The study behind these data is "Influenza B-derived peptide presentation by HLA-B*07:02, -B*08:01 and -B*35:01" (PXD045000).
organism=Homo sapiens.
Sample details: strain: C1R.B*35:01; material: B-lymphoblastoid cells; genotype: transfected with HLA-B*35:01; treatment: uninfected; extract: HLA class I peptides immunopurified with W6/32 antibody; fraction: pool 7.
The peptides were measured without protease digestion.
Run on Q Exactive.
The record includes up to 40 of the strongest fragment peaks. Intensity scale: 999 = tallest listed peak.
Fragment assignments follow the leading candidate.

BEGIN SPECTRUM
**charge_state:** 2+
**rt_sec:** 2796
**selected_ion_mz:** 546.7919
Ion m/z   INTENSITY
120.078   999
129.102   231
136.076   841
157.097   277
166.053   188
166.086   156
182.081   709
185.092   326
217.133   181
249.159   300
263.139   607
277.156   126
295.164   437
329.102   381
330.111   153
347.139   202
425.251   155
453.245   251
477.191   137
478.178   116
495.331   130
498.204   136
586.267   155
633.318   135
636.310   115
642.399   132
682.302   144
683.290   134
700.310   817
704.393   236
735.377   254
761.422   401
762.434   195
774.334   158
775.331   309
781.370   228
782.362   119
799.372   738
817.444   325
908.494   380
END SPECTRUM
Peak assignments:
ion	m/z
F immonium	120.078
a2	157.097
y1	166.053
b2	185.092
y6	704.393
y7	761.422
y8	908.494
Peptide candidates:
  SPFGPLKVTM[Oxidation] (0.90)
Modifications: oxidation on M10
Chemical formula: C50H81N11O14S
Calculated monoisotopic mass: 1091.5685 Da
From protein: C2 domain-containing protein 3 (C2CD3, Q4AC94)
Residues: 689-698
Taxon: Homo sapiens
Order not shown by the fragments: S1-P2, P5-T9